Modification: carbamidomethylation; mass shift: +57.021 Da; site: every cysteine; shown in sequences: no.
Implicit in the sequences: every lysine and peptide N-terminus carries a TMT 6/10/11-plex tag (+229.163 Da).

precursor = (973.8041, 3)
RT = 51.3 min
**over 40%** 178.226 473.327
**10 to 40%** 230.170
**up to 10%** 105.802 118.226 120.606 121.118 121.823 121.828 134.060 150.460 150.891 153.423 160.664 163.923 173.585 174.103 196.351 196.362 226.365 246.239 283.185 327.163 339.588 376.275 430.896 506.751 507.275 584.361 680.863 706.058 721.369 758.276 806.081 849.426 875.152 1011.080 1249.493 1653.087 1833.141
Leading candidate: NYVDQYSEVAVQMM(+15.99)M(+15.99)HMQPK
ID confidence: 20%
Other possibilities: NYVDQYSEVAVQM(+15.99)MM(+15.99)HMQPK (confidence 20%); NYVDQYSEVAVQM(+15.99)M(+15.99)MHMQPK (confidence 15%); NYVDQYSEVAVQMMM(+15.99)HM(+15.99)QPK (confidence 15%)
The peaks do not settle the modification site.
Peak annotations (top candidate):
473.327	y2
230.170	whole tag
849.426	b5
721.369	b4
507.275	b2
584.361	y3-NH3
376.275	y1

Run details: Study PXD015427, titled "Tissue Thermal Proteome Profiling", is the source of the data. This sample is of Rattus norvegicus origin. Protease used: trypsin. For these measurements the instrument was Q Exactive and fragmentation was done by HCD.